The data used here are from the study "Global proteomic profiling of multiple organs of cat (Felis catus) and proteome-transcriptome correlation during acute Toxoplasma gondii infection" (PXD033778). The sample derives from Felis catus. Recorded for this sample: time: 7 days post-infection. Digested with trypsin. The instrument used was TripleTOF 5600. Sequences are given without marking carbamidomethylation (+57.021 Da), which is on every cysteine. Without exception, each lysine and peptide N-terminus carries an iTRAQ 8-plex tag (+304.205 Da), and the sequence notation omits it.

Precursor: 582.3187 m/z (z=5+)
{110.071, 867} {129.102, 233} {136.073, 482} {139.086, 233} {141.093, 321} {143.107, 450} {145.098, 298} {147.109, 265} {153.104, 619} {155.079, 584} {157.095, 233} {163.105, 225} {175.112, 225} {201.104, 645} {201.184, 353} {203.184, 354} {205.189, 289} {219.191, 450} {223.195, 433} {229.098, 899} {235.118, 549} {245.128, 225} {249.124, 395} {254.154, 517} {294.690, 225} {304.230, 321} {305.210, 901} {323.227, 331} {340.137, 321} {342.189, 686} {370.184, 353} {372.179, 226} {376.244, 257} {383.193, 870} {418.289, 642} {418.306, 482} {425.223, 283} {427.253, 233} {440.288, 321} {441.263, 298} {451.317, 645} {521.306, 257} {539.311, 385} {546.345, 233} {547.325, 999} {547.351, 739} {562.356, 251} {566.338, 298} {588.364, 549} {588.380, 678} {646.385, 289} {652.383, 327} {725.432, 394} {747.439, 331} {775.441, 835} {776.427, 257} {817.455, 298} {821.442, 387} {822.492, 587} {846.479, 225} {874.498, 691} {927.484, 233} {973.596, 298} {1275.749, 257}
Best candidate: IEPMVVPGVEFEPMLIPHHK [90%]
Calculated monoisotopic mass: 2906.6012 Da
Explained intensity: 29%
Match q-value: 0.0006
Species: Felis catus
Stretches of unproven order: E2-M4, V6-I16
Marked peaks:
451.317,y(1)+
588.380,y(2)+
294.690,y(2)++
725.432,y(3)+
822.492,y(4)+
418.289,b(1)+
775.441,b(4)+
874.498,b(5)+
747.439,a(4)+
372.179,int. PHH
383.193,int. PGVE
110.071,imm. H
305.210,tag ion